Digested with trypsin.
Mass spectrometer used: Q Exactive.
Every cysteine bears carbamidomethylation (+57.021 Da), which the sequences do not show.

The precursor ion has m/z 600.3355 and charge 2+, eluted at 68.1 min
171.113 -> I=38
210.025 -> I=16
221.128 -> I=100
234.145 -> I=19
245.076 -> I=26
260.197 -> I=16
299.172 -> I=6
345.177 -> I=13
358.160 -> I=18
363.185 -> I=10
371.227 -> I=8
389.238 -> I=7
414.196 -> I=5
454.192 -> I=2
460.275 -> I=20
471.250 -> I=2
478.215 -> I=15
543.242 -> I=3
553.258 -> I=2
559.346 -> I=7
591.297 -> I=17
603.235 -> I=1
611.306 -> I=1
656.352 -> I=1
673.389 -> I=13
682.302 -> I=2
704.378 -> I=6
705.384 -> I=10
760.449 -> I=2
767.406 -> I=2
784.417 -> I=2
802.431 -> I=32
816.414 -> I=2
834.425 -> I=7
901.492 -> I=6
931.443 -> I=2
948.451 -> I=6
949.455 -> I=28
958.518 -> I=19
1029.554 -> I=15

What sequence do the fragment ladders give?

From precursor m/z 600.3355 and charge 2+, the neutral mass comes to 1198.656 Da.

y ladder (C-terminus first), start = water + proton (19.018):
y2 260.197: +241.179 = perhaps K + L/I (order unknown)
y3 389.238: +129.041 = E
y4 460.275: +71.037 = A
y5 559.346: +99.071 = V
y6 673.389: +114.043 = N
y7 802.431: +129.042 = E
y8 901.492: +99.061 = V
y9 958.518: +57.026 = G
y10 1029.554: +71.036 = A
Subtracting the last y ion from MH+: 170.11 = perhaps A + V, or G + L/I (order unknown)

b series, N-terminal end first, starting from the mass of a proton (1.007):
b2 171.113: +170.106 = perhaps A + V, or G + L/I (order unknown)
b? 299.172: +128.059 = perhaps Q, or A + G (order unknown)

Together the steps give [170.106]AGVENVAE[241.179], with each open stretch written as its mass.

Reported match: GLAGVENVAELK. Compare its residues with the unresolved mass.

170.106 Da is GL, whose residues add up to 170.106.
241.179 Da is LK, whose residues add up to 241.179.
Calculated mass 1198.656 Da; observed 1198.656 Da.

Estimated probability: 0.99
Fragment assignments:
b2: 171.113
y2: 260.197
b4: 299.172
y3-H2O: 371.227
y3: 389.238
ENVA internal: 414.196
y4: 460.275
y9-NH3 2+: 471.250
y5: 559.346
y6: 673.389
y7-H2O: 784.417
y7: 802.431
y8: 901.492
y9: 958.518
y10: 1029.554
Likely co-fragmented peptide: TFDEIIDESK, 2+, precursor 598.79. Ions: y2 234.145, y3 363.185, y4 478.215, y5 591.297, y6 704.378, y8 948.451